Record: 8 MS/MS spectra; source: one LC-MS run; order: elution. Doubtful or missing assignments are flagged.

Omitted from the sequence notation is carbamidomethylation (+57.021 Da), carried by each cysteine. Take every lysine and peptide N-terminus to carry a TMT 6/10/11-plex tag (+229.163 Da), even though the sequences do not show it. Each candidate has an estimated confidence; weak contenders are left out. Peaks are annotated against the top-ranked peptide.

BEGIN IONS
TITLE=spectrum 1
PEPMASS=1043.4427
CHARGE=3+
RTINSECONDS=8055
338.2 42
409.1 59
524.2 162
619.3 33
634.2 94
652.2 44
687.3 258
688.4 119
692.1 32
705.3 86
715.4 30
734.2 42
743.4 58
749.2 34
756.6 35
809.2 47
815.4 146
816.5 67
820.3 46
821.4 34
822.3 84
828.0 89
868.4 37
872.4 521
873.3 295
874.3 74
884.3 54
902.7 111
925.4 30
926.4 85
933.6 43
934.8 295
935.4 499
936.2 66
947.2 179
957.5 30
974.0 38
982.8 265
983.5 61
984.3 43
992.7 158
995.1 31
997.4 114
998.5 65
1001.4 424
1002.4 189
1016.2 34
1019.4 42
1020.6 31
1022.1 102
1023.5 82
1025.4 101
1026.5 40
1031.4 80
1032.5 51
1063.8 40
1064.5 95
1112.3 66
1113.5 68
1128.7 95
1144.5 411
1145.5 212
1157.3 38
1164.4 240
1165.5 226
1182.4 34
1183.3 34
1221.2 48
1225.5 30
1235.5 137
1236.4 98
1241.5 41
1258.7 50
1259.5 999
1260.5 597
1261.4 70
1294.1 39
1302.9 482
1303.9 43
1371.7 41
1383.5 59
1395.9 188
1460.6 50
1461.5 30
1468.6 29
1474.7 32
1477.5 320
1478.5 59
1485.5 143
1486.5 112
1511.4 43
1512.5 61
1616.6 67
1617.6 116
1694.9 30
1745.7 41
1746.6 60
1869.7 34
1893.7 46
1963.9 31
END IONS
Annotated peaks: y2 = 338.2, y3 = 409.1, y4 = 524.2, y5 = 687.3, y7 = 872.4, y8 = 1001.4, y9 = 1164.4, y10 = 1235.5, y12 = 1511.4, y13^2+ = 822.3, y15^2+ = 934.8, y16^2+ = 992.7, y18^2+ = 1113.5, b4 = 652.2, b7 = 1031.4, b8 = 1144.5, b9 = 1259.5, b11 = 1485.5, b12 = 1616.6, b13 = 1745.7, b14^2+ = 947.2, b15 = 1963.9, b15^2+ = 982.8, b17^2+ = 1128.7, b20^2+ = 1302.9, b22^2+ = 1395.9, b23^2+ = 1477.5, b6-H2O = 884.3, b9-H2O = 1241.5, b5 or y6 = 815.4, y5 M+1 = 688.4, y8 M+1 = 1002.4, b7 M+1 = 1032.5, b8 M+1 = 1145.5, y10 M+1 = 1236.4, b9 M+1 = 1260.5, b11 M+1 = 1486.5
Call: SGYDYSELDPEMEM(+15.99)AYEGQYDAYR via the M+1 peak
Certainty: probable
Also possible: SGYDYSELDPEMEM(+15.99)AYEGQ(+0.98)YDAYR (outside chance)
Order taken from the database: S1-D4, Y5-S6, P10-E11, G18-Q19

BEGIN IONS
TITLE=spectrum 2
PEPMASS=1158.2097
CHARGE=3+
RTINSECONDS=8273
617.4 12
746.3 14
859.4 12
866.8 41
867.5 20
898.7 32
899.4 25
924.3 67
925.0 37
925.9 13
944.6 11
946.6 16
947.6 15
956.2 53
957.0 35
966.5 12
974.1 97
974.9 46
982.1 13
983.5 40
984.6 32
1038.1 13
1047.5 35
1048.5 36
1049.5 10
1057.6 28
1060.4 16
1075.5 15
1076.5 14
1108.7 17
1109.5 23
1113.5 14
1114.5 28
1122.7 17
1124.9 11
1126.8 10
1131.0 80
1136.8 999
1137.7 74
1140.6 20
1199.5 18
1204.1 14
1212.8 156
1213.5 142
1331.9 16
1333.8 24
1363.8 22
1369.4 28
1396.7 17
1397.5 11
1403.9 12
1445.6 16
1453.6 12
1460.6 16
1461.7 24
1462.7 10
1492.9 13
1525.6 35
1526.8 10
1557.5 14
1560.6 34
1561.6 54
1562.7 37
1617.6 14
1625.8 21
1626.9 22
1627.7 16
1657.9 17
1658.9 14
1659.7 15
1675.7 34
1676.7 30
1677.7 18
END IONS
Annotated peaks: y10 = 1047.5, y16^2+ = 898.7, y17^2+ = 956.2, b11 = 1560.6, b12 = 1675.7, b14^2+ = 974.1, b18^2+ = 1212.8, b23^2+ = 1461.7, b12 M+1 = 1676.7
Call: EEEEISELQEDDRDQFSDQLASVGM(+15.99)LGR via the M+2 peak
Certainty: favoured
Also possible: EEEEISELQEDDRDQ(+0.98)FSDQLASVGM(+15.99)LGR via the M+1 peak (outside chance)

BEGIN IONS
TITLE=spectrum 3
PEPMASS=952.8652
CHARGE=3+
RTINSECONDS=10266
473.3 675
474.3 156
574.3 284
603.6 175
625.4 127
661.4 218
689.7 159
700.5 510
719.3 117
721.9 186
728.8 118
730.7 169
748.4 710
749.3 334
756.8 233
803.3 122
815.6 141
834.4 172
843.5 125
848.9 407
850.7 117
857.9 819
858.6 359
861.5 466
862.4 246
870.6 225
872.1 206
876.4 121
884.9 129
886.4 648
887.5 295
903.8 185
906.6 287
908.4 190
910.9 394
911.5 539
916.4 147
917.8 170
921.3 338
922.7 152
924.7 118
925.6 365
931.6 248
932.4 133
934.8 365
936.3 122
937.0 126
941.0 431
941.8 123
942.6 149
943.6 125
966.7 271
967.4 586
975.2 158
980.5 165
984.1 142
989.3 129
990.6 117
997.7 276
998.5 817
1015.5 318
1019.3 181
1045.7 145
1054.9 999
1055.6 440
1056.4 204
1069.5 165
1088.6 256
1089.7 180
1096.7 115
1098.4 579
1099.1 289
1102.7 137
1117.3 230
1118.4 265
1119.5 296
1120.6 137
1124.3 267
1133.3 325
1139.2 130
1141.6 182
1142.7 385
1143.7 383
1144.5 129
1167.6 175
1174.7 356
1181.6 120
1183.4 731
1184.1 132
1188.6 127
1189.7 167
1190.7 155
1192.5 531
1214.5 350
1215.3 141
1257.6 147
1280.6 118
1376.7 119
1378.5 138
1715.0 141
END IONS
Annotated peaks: y2 = 473.3, y3 = 574.3, y4 = 661.4, y5 = 748.4, y6 = 861.5, y9 = 1142.7, y12^2+ = 728.8, y15^2+ = 884.9, b7 = 1088.6, b10^2+ = 700.5, b11^2+ = 756.8, b13^2+ = 857.9, b16^2+ = 998.5, b17^2+ = 1054.9, b18^2+ = 1098.4, b19^2+ = 1141.6, b20^2+ = 1192.5, y6-H2O = 843.5, b8-H2O = 1167.6, y8 or b17-H2O^2+ = 1045.7, y20^2+ or b20-H2O^2+ = 1183.4, y2 M+1 = 474.3, y5 M+1 = 749.3, y6 M+1 = 862.4, b7 M+1 = 1089.7
Call: FLHM(+15.99)LSNPVDLSNPAIISSTPK via the M+1 peak
Certainty: favoured
Also possible: FLHM(+15.99)LSNPVDLSN(+0.98)PAIISSTPK (outside chance)

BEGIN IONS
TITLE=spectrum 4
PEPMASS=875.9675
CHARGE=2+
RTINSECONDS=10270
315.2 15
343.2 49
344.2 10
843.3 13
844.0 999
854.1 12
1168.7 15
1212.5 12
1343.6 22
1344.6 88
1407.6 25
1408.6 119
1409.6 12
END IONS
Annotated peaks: y11 = 1407.6, b1 = 343.2, a1 = 315.2
Call: LPVWETIVCTM(+15.99)R via the M+1 peak
Certainty: uncertain

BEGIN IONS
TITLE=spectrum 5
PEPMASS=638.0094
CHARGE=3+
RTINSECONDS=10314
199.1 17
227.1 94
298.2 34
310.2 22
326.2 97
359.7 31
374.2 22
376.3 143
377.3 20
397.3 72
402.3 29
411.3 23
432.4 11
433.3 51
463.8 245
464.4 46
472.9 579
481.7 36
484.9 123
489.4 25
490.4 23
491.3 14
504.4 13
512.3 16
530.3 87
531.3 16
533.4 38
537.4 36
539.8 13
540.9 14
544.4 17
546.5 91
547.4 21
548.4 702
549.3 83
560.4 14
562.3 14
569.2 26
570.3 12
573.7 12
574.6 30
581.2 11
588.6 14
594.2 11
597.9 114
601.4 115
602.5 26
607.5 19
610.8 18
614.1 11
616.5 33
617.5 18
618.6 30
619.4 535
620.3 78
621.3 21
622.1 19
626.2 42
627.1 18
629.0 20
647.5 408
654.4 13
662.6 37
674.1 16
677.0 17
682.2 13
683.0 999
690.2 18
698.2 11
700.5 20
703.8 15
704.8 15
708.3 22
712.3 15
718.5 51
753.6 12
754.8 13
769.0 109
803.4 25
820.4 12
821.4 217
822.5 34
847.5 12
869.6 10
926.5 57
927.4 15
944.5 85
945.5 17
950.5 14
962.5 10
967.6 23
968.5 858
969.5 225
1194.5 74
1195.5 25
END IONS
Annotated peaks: y1 = 376.3, y2 = 433.3, y3 = 548.4, y4 = 619.4, y4^2+ = 310.2, y5 = 718.5, y5^2+ = 359.7, y7 = 944.5, y7^2+ = 472.9, y8^2+ = 546.5, b4 = 708.3, b5 = 821.4, b6 = 968.5, b6^2+ = 484.9, b7^2+ = 533.4, b8 = 1194.5, b8^2+ = 597.9, b9^2+ = 647.5, b10^2+ = 683.0, b12^2+ = 769.0, y3-H2O = 530.3, y4-H2O = 601.4, y5-H2O = 700.5, y7-H2O = 926.5, y7-H2O^2+ = 463.8, y8-H2O^2+ = 537.4, b5-H2O = 803.4, y1 M+1 = 377.3, y3-H2O M+1 = 531.3, y3 M+1 = 549.3, y4-H2O M+1 = 602.5, y4 M+1 = 620.3, b5 M+1 = 822.5, y7-H2O M+1 = 927.4, y7 M+1 = 945.5, b6 M+1 = 969.5, b8 M+1 = 1195.5
Call: DFESLFPEVAN(+0.98)GK
Certainty: secure
Error: +1.7 ppm
Order taken from the database: D1-S4

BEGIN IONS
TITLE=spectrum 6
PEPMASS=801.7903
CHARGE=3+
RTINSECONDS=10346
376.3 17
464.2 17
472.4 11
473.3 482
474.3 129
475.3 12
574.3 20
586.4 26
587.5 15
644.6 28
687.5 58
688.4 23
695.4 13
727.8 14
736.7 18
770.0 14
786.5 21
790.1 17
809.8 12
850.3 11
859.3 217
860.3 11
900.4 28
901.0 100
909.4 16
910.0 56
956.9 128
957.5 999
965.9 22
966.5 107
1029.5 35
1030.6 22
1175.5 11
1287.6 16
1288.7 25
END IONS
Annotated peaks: y1 = 376.3, y2 = 473.3, y3 = 586.4, y4 = 687.5, y5 = 786.5, b11 = 1287.6, b11^2+ = 644.6, b15^2+ = 859.3, b17^2+ = 966.5, b16-H2O^2+ = 900.4, b17-H2O^2+ = 956.9, y2 M+1 = 474.3, y4 M+1 = 688.4
Call: GS(+27.99)YGDLGGPIITTQVTIPK
Certainty: outside chance

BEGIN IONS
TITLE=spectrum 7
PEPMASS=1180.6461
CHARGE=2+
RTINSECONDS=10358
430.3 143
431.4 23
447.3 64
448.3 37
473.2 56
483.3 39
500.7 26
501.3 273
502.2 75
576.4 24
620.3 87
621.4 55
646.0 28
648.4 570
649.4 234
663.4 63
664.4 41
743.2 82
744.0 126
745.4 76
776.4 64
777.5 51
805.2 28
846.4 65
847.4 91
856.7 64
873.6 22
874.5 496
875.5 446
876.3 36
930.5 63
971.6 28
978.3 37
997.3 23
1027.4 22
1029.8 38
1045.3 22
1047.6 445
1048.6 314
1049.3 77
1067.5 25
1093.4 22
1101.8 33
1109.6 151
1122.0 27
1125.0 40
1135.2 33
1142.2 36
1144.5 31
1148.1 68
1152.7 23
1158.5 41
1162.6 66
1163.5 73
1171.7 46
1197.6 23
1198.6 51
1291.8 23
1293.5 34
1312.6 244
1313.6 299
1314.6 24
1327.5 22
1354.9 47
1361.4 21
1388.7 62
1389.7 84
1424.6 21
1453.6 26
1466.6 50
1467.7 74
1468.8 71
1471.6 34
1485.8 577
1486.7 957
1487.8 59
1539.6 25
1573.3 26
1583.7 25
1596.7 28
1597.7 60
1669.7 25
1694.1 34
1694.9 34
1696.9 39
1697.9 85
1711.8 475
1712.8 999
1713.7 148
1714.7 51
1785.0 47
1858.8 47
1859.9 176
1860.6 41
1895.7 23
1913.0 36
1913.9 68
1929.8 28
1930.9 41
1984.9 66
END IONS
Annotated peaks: y2 = 447.3, y3 = 576.4, y4 = 663.4, y5 = 776.4, y8 = 1047.6, y9 = 1162.6, y10 = 1291.8, y11 = 1388.7, y12 = 1485.8, y12^2+ = 743.2, y14 = 1711.8, b2 = 430.3, b3 = 501.3, b4 = 648.4, b5 = 745.4, b6 = 874.5, b7 = 971.6, b9 = 1197.6, b10 = 1312.6, b13 = 1583.7, b14 = 1696.9, y9-H2O = 1144.5, y12-H2O = 1467.7, y14-H2O^2+ = 847.4, b3-H2O = 483.3, a3 = 473.2, a4 = 620.3, a6 = 846.4, b2 M+1 = 431.4, b3 M+1 = 502.2, b4 M+1 = 649.4, y8 M+1 = 1048.6
Call: LSAFPEPPEDGTLLSEAK via the M+1 peak
Certainty: secure
Order taken from the database: L1-S2, G11-L13, A17-K18

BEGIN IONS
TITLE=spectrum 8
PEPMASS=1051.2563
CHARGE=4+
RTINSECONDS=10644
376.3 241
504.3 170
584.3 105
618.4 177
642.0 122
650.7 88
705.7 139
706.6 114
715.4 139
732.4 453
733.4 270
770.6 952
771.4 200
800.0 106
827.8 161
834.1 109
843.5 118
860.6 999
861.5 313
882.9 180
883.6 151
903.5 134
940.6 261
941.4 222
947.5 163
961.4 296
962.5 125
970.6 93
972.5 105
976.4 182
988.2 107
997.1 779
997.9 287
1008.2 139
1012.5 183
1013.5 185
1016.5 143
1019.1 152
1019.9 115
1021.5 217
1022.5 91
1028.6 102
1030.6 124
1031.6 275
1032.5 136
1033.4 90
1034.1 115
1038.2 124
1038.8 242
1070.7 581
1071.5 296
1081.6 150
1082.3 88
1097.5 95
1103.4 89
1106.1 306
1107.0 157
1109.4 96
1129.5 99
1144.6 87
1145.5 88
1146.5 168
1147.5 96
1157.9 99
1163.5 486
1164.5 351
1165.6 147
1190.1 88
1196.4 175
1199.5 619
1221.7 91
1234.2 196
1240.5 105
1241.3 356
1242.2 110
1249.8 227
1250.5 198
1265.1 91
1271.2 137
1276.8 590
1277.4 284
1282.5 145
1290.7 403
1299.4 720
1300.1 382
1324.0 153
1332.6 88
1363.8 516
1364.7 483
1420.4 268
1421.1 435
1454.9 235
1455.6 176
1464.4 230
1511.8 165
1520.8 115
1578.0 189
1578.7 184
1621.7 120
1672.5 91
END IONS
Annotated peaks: y1 = 376.3, y2 = 504.3, y3 = 618.4, y4 = 732.4, y5 = 860.6, y6 = 961.4, y9 = 1276.8, b8^2+ = 584.3, b9 = 1282.5, b9^2+ = 642.0, b11^2+ = 770.6, b13^2+ = 882.9, b14^2+ = 940.6, b16^2+ = 1070.7, b19^2+ = 1199.5, b20^2+ = 1249.8, b21^2+ = 1299.4, b23^2+ = 1420.4, b26^2+ = 1578.0, y4-NH3 = 715.4, y5-NH3 = 843.5, y7-H2O = 1030.6, b7-H2O = 1021.5, b24-H2O^2+ = 1454.9, y8 or b18^2+ = 1163.5, y10 or b22^2+ = 1363.8, y4 M+1 = 733.4, y5 M+1 = 861.5, y6 M+1 = 962.5, b7-H2O M+1 = 1022.5
Call: EN(+0.98)GIHEEQDQEPQDLFADATVELSLDSTQNNQK
Certainty: probable
Error: -0.4 ppm
Order taken from the database: E1-Q8, Q10-E11, P12-Q13, L15-F16, A17-A19, E22-L23, L25-D26

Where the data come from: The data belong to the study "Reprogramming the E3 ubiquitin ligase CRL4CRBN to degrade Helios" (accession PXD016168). The origin of the sample is Homo sapiens. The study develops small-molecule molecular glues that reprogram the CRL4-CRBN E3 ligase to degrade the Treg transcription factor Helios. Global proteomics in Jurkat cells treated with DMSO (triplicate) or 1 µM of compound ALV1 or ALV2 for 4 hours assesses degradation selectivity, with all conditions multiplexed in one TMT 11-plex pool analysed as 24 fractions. Sample conditions: run type: fraction series; strain: Jurkat; material: cells; health: T-cell acute lymphoblastic leukemia cell line; time: 4 hours; tmt channels: vehicle (DMSO) x3, ALV1 1 µM, ALV2 1 µM; fraction: 4. enzyme=trypsin. Spectra from Orbitrap Fusion Lumos, fragmentation method CID. MS2 resolution: low (0.5 m/z tolerance).